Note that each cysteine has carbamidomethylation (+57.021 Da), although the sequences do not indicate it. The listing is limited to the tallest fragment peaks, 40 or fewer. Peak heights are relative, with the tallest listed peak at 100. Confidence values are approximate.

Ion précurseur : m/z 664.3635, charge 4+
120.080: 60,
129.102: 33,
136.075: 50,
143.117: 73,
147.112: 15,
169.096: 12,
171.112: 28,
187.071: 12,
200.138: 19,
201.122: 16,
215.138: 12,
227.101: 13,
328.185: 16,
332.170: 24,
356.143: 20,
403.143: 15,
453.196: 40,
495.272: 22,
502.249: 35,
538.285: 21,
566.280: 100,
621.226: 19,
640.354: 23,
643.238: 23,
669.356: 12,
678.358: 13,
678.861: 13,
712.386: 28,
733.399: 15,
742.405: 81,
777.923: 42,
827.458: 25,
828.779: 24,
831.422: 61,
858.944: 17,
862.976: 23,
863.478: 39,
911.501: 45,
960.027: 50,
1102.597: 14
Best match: unassigned
Neutral mass: 2653.425 Da

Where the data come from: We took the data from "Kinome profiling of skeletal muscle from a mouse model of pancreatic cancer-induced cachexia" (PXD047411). Sample origin: Mus musculus. The sample: strain: C57BL/6J; material: quadriceps muscle; extract: multiplexed kinase inhibitor bead enrichment. The digesting enzyme was trypsin. Fragmentation by HCD; spectra measured on Q Exactive HF.